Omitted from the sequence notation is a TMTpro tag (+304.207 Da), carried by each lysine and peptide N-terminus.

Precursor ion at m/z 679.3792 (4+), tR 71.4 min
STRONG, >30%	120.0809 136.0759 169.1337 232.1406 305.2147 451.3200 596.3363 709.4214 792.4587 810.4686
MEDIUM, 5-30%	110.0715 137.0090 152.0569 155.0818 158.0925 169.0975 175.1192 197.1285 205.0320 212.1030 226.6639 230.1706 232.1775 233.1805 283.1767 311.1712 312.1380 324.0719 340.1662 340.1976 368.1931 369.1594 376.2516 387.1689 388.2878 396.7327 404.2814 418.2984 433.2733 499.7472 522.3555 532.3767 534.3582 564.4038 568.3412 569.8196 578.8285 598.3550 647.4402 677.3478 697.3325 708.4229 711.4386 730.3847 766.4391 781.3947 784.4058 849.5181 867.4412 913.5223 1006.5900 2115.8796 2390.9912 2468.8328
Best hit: AGYITPVPGGVGPMTVAMLM[+15.9949]K (99%)
Molecular formula: C110[13C]14H206N24[15N]4O32S3; Precursor mass error: +0.4 ppm; Bonds covered: 10 of 20; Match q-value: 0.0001; Taxon: Homo sapiens; Observed mass: 2713.488 Da; Stretches of unproven order: P6-V7, P8-V16, A17-M18
Fragment ions:
451.3200,y1
598.3550,y2
711.4386,y3
913.5223,y5
376.2516,b1
433.2733,b2
596.3363,b3
709.4214,b4
810.4686,b5
1006.5900,b7
534.3582,y2-64
647.4402,y3-64
849.5181,y5-64
792.4587,b5-18
568.3412,a3
212.1030,internal PGG
311.1712,internal VPGG
368.1931,internal PGGVG
387.1689,internal GPMT
136.0759,imm(Y)
305.2147,intact tag

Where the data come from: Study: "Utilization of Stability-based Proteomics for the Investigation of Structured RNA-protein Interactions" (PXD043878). Sample species: Homo sapiens. Conditions of this sample: strain: LNCaP; material: nuclear lysate. For digestion, trypsin was used. Acquisition: HCD on Orbitrap Exploris 480.